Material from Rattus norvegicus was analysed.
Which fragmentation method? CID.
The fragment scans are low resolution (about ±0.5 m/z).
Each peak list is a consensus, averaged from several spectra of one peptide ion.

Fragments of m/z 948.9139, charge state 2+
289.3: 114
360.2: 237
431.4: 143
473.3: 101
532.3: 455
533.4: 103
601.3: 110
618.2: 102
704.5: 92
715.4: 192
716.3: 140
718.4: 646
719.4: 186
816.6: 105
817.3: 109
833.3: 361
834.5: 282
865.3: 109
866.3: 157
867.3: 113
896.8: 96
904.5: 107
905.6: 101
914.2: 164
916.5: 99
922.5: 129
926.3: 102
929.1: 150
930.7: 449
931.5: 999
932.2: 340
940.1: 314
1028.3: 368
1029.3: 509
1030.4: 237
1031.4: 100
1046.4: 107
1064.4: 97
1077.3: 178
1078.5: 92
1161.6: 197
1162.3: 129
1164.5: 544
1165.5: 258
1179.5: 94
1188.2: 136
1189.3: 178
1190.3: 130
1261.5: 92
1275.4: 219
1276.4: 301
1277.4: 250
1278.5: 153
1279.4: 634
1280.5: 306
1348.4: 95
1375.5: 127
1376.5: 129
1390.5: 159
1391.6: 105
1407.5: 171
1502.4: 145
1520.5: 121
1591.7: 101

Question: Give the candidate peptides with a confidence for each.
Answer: QTFLQDSEDDGETAAGGR
Confidence in the match: 99%

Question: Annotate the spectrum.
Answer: y(4) = 360.2 | b(4)-NH3 = 473.3 | y(6) = 532.3 | y(6) iso1 = 533.4 | b(5)-NH3 = 601.3 | b(5) = 618.2 | y(14)++ = 704.5 | b(6)-H2O = 715.4 | y(8) = 718.4 | y(8) iso1 = 719.4 | y(9) = 833.3 | precursor-H2O++ = 940.1 | b(9)-H2O = 1046.4 | b(9) = 1064.4 | y(11) = 1077.3 | y(11) iso1 = 1078.5 | y(12) = 1164.5 | y(12) iso1 = 1165.5 | b(10) = 1179.5 | y(13)-H2O = 1261.5 | y(13) = 1279.4 | y(13) iso1 = 1280.5 | b(12)-NH3 = 1348.4 | y(14)-NH3 = 1390.5 | y(14)-NH3 iso1 = 1391.6 | y(14) = 1407.5 | y(15) or b(14)-NH3 = 1520.5 | b(15)-NH3 = 1591.7

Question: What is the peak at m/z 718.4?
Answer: The peak at m/z 718.4 comes from y(8), that is, the last 8 residues (GETAAGGR), charge 1+.

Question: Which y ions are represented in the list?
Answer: y4, y6, y8, y9, y11, y12, y13 and y14.

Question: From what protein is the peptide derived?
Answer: Protein IMPACT (Impact, Q5GFD9), residues 228 to 245.

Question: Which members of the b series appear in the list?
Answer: b5, b9 and b10.